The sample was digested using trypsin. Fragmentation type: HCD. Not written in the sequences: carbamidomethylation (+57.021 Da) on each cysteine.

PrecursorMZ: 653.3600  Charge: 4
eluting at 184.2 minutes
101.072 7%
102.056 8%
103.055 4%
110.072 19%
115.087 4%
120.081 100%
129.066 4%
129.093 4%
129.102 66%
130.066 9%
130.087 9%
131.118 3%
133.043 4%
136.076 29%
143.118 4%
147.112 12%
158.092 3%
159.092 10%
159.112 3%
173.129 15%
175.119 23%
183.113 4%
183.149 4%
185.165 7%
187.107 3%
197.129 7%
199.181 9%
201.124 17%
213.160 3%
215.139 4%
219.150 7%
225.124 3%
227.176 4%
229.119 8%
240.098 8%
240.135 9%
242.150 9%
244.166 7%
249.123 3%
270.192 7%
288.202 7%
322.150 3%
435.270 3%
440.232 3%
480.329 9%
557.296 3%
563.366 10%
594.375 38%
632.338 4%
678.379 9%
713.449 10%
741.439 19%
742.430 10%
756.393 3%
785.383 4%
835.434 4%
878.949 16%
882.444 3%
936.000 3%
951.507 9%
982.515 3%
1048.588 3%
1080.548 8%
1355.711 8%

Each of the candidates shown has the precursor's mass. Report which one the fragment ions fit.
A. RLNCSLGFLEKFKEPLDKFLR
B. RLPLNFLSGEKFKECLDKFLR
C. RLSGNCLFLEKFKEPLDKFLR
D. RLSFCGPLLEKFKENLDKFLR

Candidate B, RLPLNFLSGEKFKECLDKFLR. b and y ions with a match: 6 for A, 14 for B, 6 for C and 5 for D.

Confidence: 99%
Ions assigned: 175.119 [y1], 288.202 [y2], 435.270 [y3], 563.366 [y4], 951.507 [y7], 1080.548 [y8], 1355.711 [y10], 835.434 [y13^2], 557.296 [y13^3], 878.949 [y14^2], 270.192 [b2], 480.329 [b4], 594.375 [b5], 741.439 [b6], 158.092 [y1-NH3], 713.449 [a6], 173.129 [LS-CO internal], 183.113 [LS-H2O internal], 201.124 [LS internal], 229.119 [LD internal], 102.056 [Imm-E], 120.081 [Imm-F], 133.043 [Imm-C(cam)]